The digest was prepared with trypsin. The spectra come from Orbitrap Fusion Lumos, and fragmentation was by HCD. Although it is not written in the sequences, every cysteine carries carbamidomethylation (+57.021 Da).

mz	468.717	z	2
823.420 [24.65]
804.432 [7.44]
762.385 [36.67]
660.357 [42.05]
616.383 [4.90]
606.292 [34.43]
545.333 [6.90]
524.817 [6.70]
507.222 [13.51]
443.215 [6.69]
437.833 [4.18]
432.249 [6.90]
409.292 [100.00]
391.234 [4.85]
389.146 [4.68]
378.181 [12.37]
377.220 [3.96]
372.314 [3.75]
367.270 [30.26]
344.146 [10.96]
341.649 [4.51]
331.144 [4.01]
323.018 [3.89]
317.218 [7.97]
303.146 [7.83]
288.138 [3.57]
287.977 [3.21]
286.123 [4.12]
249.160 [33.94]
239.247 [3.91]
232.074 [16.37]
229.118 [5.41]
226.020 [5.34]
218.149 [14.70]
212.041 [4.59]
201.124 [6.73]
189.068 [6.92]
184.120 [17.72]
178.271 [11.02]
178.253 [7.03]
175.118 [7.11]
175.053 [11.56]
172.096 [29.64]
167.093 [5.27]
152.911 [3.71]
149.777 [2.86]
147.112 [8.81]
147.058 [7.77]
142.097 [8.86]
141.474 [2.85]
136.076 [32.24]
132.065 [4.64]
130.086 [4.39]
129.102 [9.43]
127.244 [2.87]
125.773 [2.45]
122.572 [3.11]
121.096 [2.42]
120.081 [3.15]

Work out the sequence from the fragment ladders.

The precursor is at m/z 468.717, its charge is 2+, and its neutral mass is 935.419 Da.

y series from the C-terminal end, starting value H2O + H+ (19.018):
y1 147.112: +128.094 = K
y2 218.149: +71.037 = A
y3 378.181: +160.032 = C(+57.02)
y4 507.222: +129.041 = E
y5 606.292: +99.070 = V
y? 762.385: +156.093 = a mass that would fit R, or G + V
Mass difference, last y ion to MH+: 174.04 = an open gap

b series, N-terminal residue first, counted from a proton (1.007):
b? 175.053: +174.046 = maybe S + S
b? 232.074: +57.021 = G
b? 331.144: +99.070 = V

Putting the steps together: [174.046]GVVECAK. This is not a full sequence.

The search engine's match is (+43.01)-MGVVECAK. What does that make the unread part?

- (+43.01)-M: calculated 174.046, observed 174.046
Whole peptide: calculated 935.420 Da, measured 935.419.

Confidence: 90%
Annotated peaks: 762.385 -> y7, 606.292 -> y5, 232.074 -> b2, 218.149 -> y2, 507.222 -> y4, 378.181 -> y3, 175.053 -> b1, 129.102 -> y1-H2O, 147.112 -> y1, 303.146 -> a3, 147.058 -> a1, 201.124 -> y2-NH3, 389.146 -> internal-VEC, 130.086 -> y1-NH3, 331.144 -> b3